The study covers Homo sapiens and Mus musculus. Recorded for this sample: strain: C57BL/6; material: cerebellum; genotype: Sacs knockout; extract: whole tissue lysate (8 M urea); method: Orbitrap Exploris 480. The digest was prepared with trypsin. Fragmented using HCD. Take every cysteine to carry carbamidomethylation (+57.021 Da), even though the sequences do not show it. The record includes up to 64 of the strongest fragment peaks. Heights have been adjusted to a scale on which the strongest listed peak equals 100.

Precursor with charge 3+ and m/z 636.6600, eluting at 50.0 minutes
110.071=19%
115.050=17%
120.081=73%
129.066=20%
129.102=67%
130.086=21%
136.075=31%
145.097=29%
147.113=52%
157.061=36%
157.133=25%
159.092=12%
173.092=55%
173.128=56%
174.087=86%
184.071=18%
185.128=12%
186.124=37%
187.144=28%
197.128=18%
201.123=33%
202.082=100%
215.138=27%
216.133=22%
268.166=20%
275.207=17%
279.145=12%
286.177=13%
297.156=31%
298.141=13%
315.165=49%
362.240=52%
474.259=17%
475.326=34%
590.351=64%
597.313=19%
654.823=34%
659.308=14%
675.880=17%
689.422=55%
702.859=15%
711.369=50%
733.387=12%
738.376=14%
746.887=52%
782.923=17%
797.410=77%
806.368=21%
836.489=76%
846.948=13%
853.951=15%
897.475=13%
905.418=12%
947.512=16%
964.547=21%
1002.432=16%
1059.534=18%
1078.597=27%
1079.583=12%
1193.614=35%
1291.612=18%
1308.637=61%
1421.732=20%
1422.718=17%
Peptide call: NSLTALDDNQFVDISKK
Probability: 0.99
Modifications: none; Formula: C82H134N22O30; Calculated monoisotopic mass: 1906.9636 Da; Precursor error: -2.9 ppm; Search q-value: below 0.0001; Protein: Catenin alpha-3 (Ctnna3, Q65CL1); Taxon: Mus musculus; Order taken from the database: none
Marked peaks: 147.113 = y(1); 275.207 = y(2); 362.240 = y(3); 475.326 = y(4); 590.351 = y(5); 689.422 = y(6); 836.489 = y(7); 964.547 = y(8); 1078.597 = y(9); 1193.614 = y(10); 597.313 = y(10)++; 1308.637 = y(11); 654.823 = y(11)++; 1421.732 = y(12); 711.369 = y(12)++; 746.887 = y(13)++; 797.410 = y(14)++; 853.951 = y(15)++; 897.475 = y(16)++; 202.082 = b(2); 315.165 = b(3); 129.102 = y(1)-H2O; 130.086 = y(1)-NH3; 947.512 = y(8)-NH3; 474.259 = y(8)-NH3++; 1291.612 = y(11)-NH3; 702.859 = y(12)-NH3++; 738.376 = y(13)-NH3++; 184.071 = b(2)-H2O; 297.156 = b(3)-H2O; 298.141 = b(3)-NH3; 174.087 = a(2); 145.097 = TA-CO internal; 157.133 = AL-CO internal; 173.092 = TA internal; 173.128 = SL-CO internal; 185.128 = AL internal; 187.144 = LT-CO internal; 197.128 = LT-H2O internal; 201.123 = SL internal; 215.138 = LT internal; 216.133 = SK internal; 268.166 = LTA-H2O internal; 286.177 = LTA internal; 120.081 = Imm-F